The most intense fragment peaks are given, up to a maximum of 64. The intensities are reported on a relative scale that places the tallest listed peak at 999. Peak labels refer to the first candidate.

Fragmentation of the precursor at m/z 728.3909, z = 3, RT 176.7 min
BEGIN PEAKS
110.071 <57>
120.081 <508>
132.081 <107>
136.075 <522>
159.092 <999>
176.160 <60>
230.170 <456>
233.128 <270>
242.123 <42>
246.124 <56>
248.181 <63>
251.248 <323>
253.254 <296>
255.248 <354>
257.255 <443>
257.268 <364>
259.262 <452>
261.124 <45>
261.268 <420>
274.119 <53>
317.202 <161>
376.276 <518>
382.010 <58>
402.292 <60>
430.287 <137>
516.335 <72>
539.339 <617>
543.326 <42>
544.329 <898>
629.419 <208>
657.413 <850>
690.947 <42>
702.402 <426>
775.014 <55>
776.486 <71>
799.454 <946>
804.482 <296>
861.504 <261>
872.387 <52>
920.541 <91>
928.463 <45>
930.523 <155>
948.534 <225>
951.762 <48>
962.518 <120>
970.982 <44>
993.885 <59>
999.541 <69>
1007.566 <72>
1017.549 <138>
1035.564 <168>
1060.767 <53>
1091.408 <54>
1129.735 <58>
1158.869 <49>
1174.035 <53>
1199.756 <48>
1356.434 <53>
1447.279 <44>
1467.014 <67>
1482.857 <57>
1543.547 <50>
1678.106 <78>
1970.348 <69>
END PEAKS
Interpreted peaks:
* 376.276 = y1
* 539.339 = y2
* 702.402 = y3
* 799.454 = y4
* 962.518 = y5
* 317.202 = b1
* 430.287 = b2
* 544.329 = b3
* 657.413 = b4
* 804.482 = b5
* 861.504 = b6
* 948.534 = b7
* 1035.564 = b8
* 930.523 = b7-H2O
* 1017.549 = b8-H2O
* 402.292 = a2
* 516.335 = a3
* 629.419 = a4
* 776.486 = a5
* 920.541 = a7
* 1007.566 = a8
* 233.128 = YP-CO internal
* 246.124 = SW-CO internal
* 261.124 = YP internal
* 274.119 = SW internal
* 120.081 = imm. F
* 136.075 = imm. Y
* 159.092 = imm. W
* 230.170 = cleaved tag
Top candidate: [+229.1629]-SLNLFGSSWYPYYK[+229.1629] (confidence 99%)
PTMs: a TMT 6/10/11-plex tag on the N-terminus and a TMT 6/10/11-plex tag on K14
Theoretical neutral mass: 2182.1505 Da
Error: +0.2 ppm
Explained intensity: 69%
Bond coverage: 13 of 13
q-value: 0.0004
From protein: V-type proton ATPase subunit a (MGAL_10B027985, A0A8B6DAR5)
Location: 472-485
Residues the ladder does not order: none

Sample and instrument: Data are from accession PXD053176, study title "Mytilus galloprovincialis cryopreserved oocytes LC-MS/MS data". Source species: Mytilus galloprovincialis. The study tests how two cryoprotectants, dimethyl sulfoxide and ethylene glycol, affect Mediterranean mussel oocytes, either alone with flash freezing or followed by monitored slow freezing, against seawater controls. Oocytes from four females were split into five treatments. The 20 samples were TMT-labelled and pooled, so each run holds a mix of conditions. Sample conditions: material: oocytes; multiplexed conditions: seawater control, DMSO 1.5 M, ethylene glycol 1.5 M, each cryoprotectant with flash freezing or monitored slow freezing; fraction: 8. The enzyme used for digestion was trypsin. The instrument was LTQ Orbitrap Elite.